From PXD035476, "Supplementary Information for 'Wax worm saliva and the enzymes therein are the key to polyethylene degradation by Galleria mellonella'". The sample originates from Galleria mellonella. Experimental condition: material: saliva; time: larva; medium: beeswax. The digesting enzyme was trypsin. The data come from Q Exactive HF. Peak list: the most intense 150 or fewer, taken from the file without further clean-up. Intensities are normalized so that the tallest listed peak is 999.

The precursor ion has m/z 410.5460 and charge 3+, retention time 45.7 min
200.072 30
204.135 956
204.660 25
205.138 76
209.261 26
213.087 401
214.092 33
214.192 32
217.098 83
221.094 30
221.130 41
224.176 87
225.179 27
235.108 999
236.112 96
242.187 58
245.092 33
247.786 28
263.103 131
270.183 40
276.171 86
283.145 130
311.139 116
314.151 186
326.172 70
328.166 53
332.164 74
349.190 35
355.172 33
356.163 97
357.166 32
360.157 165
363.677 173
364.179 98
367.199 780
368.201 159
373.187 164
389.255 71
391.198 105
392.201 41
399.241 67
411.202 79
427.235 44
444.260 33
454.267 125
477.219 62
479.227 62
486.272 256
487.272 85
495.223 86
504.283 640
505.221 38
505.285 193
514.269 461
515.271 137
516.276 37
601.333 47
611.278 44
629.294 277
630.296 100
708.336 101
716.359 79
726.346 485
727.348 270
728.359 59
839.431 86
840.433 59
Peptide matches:
1. DFKLPDFYGK	confident, 99%
Calculated mass: 1228.6128 Da
Error: +2.7 ppm
Matched intensity: 86%
Backbone bonds with an ion: 7 of 9
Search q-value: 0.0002
Source protein: Insecticyanin-A-like (LOC113514606, A0ABM3MYY2)
Observed mass: 1228.616 Da
Matched peaks:
* 204.135 = y2
* 205.138 = y2 isotope
* 213.087 = internal-PD
* 214.092 = internal-PD isotope
* 214.192 = internal-KL-CO
* 221.094 = internal-YG
* 235.108 = a2
* 236.112 = a2 isotope
* 242.187 = internal-KL
* 245.092 = b2-H2O
* 263.103 = b2
* 276.171 = internal-FK
* 283.145 = internal-FY-CO
* 311.139 = internal-FY
* 326.172 = internal-LPD
* 349.190 = y3-H2O
* 360.157 = internal-PDF
* 363.677 = y6++
* 364.179 = y6++ isotope
* 367.199 = y3
* 368.201 = y3 isotope
* 373.187 = b3-H2O
* 389.255 = internal-FKL
* 391.198 = b3
* 392.201 = b3 isotope
* 454.267 = internal-KLPD
* 486.272 = b4-H2O
* 487.272 = b4-H2O isotope
* 504.283 = b4
* 505.285 = b4 isotope
* 514.269 = y4
* 515.271 = y4 isotope
* 516.276 = y4 2nd isotope
* 601.333 = b5
* 611.278 = y5-H2O
* 629.294 = y5
* 630.296 = y5 isotope
* 708.336 = y6-H2O
* 716.359 = b6
* 726.346 = y6
* 727.348 = y6 isotope
* 839.431 = y7
* 840.433 = y7 isotope